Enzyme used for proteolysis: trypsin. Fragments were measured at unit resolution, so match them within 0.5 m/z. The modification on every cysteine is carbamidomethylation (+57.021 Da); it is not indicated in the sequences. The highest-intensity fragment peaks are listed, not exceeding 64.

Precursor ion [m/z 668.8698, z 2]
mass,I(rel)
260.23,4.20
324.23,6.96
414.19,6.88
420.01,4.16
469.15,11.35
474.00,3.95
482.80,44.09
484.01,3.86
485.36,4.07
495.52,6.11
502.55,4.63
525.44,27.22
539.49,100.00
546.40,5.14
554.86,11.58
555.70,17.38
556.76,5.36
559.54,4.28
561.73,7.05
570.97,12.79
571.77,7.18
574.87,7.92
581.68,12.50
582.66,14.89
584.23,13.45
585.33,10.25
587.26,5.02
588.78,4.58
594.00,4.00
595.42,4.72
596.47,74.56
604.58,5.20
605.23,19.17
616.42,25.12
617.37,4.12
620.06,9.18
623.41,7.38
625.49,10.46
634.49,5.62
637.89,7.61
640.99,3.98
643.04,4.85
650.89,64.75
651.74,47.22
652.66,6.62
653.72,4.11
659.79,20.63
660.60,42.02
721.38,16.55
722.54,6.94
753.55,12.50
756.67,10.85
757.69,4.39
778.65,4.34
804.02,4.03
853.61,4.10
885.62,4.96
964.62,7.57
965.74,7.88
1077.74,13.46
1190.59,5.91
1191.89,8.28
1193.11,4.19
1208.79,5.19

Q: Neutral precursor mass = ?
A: 1335.725 Da = 2 × (m/z − 1.00728).

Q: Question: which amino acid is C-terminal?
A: Lysine, K.

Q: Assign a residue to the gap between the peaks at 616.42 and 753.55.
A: Here the gap is 137.13, a match for histidine (H) with its residue mass of 137.06.

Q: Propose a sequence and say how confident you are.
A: GRAEAVHGGELLK (prob. 99%)

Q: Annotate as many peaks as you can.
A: 539.49 = b11(2+), 482.80 = b10(2+), 616.42 = y6, 659.79 = p-H2O(2+), 721.38 = b7, 1077.74 = b11, 584.23 = b6, 753.55 = y7, 964.62 = b10, 722.54 = b7 13C, 414.19 = b4, 1190.59 = b12, 502.55 = y4, 559.54 = y5, 260.23 = y2, 617.37 = y6 13C

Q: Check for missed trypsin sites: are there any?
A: The chain stayed uncut after R2, which makes 1.